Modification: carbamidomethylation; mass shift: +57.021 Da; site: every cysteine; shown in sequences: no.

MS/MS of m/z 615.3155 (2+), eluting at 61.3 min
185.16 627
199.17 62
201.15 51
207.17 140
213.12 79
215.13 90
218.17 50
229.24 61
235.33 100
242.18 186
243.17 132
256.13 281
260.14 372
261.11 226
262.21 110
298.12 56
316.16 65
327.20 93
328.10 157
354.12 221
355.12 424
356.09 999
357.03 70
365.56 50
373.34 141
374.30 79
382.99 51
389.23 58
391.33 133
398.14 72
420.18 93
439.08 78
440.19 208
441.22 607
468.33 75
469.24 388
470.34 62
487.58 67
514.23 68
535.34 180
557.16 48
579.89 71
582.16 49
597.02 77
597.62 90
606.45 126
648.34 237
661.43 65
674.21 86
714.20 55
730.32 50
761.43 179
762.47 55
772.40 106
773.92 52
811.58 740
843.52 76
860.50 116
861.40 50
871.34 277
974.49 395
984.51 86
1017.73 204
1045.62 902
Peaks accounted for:
260.14 → y2
420.18 → y3
535.34 → y4
648.34 → y5
811.58 → y6
974.49 → y7
1045.62 → y8
185.16 → b2
256.13 → b3
582.16 → b5
242.18 → y2-H2O
391.33 → a4
606.45 → prec-H2O²⁺
Possible peptides:
* LAAYYIDCIK [almost certain]
Molecular formula: C57H88N12O16S
Theoretical neutral mass: 1228.6162 Da
Precursor mass error: +0.2 ppm
Intensity explained: 38%
Bonds covered: 7 of 9
Protein: Fatty acid synthase (Fasn, P19096)
Position in protein: 2278-2287
Taxon: Mus musculus
Observed mass: 1228.616 Da
Order not fixed by the main ion series: L1-A2, I9-K10

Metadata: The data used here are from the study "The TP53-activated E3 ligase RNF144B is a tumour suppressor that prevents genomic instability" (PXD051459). Sample: Mus musculus. The sample: material: oncogene-expressing (E1A, HRas G12V) mouse embryonic fibroblasts; genotype: Rnf144b knockdown (shRNA); medium: DMEM with 10% FBS. Enzyme: trypsin. Fragmentation: HCD; instrument: Orbitrap Eclipse. Fragment m/z values are accurate only to about 0.5.